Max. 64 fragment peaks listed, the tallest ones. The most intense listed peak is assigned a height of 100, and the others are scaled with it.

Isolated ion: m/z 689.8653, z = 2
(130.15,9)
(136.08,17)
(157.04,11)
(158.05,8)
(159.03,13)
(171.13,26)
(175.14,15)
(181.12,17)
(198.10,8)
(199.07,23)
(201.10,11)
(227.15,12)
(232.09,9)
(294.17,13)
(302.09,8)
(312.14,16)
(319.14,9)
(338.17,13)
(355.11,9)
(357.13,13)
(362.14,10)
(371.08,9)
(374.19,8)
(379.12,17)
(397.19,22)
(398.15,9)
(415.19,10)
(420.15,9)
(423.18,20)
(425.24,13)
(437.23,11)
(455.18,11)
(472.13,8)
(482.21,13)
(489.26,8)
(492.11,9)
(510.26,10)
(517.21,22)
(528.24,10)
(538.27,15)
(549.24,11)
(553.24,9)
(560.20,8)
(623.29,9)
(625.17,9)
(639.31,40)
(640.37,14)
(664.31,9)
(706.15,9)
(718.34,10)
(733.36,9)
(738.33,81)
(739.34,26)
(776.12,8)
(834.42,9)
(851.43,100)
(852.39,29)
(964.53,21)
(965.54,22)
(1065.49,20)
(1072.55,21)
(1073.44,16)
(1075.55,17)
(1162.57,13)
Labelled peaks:
175.14: y1 +R
423.18: y3 +FT
538.27: y4 +D
639.31: y5 +T
738.33: y6 +V
851.43: y7 +L
964.53: y8 +I
1065.49: y9 +T
1162.57: y10 +P
415.19: b4
528.24: b5 +I
157.04: y1-H2O
834.42: y7-NH3
199.07: b2-H2O
397.19: b4-H2O
510.26: b5-H2O
623.29: b6-H2O
1075.55: a10
640.37: y5 M+1
739.34: y6 M+1
852.39: y7 M+1
Interpretation: ESPTILVTDFTR 99%
PTMs: none; Molecular formula: C61H99N15O21; Calculated mass: 1377.7140 Da; Explained intensity: 50%; Cleavages seen: 9 of 11; Protein match: ATPase, BadF/BadG/BcrA/BcrD type (Tery_2501, Q111W6); Order not shown by the fragments: E1-S2, F10-T11

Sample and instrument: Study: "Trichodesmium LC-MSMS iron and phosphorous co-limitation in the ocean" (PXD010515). The sample derives from Trichodesmium erythraeum IMS101. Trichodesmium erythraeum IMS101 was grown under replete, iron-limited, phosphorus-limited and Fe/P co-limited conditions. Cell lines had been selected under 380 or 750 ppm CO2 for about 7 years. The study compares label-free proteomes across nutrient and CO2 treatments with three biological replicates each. The sample: strain: IMS101. The protein sample was treated with trypsin for digestion. Instrument for these spectra: Orbitrap Fusion. Fragment tolerance: 0.5 m/z.